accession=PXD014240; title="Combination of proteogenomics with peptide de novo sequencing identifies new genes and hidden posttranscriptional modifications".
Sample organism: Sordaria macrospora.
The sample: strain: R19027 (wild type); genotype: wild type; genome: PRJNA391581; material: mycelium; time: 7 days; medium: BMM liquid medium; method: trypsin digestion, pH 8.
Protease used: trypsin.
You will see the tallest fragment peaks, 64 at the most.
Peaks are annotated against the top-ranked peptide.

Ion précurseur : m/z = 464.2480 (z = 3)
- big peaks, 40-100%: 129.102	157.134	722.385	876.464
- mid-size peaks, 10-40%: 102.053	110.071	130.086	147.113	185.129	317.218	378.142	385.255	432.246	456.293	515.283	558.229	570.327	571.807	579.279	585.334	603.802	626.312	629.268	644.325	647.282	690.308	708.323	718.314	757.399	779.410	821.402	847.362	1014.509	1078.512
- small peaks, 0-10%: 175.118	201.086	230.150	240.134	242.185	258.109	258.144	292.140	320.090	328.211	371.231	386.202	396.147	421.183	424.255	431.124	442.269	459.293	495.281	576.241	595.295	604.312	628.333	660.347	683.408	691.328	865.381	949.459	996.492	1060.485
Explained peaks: y1-H2O 129.10, y1-NH3 130.09, y1 147.11, a2 157.13, b2 185.13, y2-H2O 242.19, y3 317.22, M[+15.9949]DG internal 320.09, LKE internal 371.23, KEQ internal 386.20, b4-H2O 424.26, y4 432.25, b4 442.27, y5-CH4SO 515.28, b5 570.33, y10-CH4SO++ 571.81, y5 579.28, y10-NH3++ 595.30, y10++ 603.80, y6-CH4SO 644.33, y11++ 660.35, b6 683.41, y6-H2O 690.31, y6 708.32, y7 821.40, y8 949.46, y9-CH4SO 1014.51, y9-H2O 1060.49, y9 1078.51
Rank 1: ALKEQLEM[+15.9949]DGLK 0.99
Modified residues: oxidation on M8; Calculated monoisotopic mass: 1389.7174 Da; Precursor error: +3.4 ppm; Matched intensity: 52%; Bonds covered: 10 of 11; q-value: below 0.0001; Neutral mass: 1389.722 Da; Order not shown by the fragments: G10-L11